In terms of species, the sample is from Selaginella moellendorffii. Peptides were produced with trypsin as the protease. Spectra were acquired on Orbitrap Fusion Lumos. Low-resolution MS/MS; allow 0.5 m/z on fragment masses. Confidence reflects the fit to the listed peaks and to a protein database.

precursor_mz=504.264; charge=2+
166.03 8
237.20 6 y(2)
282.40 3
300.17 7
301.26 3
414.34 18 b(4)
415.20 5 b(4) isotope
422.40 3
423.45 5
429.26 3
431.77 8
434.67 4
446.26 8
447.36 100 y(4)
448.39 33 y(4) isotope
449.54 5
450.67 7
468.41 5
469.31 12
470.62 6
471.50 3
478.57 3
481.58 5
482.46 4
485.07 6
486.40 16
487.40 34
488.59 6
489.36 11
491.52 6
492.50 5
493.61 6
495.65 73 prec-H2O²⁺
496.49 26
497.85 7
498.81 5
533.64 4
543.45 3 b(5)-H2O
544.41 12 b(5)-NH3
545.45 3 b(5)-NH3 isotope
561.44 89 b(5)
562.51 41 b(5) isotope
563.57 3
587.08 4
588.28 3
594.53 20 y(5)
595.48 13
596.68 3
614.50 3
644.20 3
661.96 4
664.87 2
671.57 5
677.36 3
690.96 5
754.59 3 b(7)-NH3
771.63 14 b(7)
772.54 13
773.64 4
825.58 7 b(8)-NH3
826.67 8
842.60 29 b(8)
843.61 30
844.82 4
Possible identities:
  GIENFPLAF | 0.98
Mods: none
Theoretical neutral mass: 1006.5124 Da
Matched intensity: 57%
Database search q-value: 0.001
Measured neutral mass: 1006.513 Da
Order not fixed by the main ion series: G1-N4, P6-L7